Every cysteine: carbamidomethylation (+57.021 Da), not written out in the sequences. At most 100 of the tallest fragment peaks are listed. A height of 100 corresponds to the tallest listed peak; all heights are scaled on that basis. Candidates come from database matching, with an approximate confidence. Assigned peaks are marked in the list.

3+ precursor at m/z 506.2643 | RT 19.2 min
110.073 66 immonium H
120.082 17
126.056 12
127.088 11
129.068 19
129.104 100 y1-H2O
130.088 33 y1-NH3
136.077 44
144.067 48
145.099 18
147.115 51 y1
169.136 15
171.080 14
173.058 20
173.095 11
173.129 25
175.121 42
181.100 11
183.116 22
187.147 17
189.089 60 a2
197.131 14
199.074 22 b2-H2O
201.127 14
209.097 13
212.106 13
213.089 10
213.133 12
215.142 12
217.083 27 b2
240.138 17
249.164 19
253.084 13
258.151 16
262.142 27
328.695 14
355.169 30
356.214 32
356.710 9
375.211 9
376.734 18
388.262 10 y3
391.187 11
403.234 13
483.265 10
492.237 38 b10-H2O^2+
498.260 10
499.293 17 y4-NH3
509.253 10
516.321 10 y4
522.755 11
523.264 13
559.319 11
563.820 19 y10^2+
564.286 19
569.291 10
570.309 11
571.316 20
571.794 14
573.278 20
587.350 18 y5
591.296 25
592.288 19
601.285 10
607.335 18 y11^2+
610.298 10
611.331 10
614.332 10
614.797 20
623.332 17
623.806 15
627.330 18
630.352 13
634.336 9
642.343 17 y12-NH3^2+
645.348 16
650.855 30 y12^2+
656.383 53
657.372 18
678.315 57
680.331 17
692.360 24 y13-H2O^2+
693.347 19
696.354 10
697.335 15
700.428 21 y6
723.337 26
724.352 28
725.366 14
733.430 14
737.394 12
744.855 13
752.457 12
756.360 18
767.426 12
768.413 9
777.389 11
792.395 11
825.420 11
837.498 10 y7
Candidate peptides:
1) DTSSSTTHLAQQLK, 0.99
Chemical formula: C62H105N19O25
Share of listed intensity explained: 30%
Cleavages seen: 9 of 13
From protein: Anillin (ANLN, Q9NQW6)
Residues: 415-428
Taxon: Homo sapiens
Neutral mass: 1515.771 Da
Cleavage: one end was not made by the enzyme
Order not fixed by the main ion series: D1-T2, S5-T7, Q12-L13

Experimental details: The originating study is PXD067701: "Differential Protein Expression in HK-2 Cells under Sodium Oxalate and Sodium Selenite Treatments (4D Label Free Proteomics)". Species: Homo sapiens. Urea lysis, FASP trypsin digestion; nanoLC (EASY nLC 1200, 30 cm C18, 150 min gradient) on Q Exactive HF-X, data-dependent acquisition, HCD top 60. The sample: strain: HK-2; material: cells. The protein sample was treated with trypsin for digestion. MS/MS fragmentation: HCD.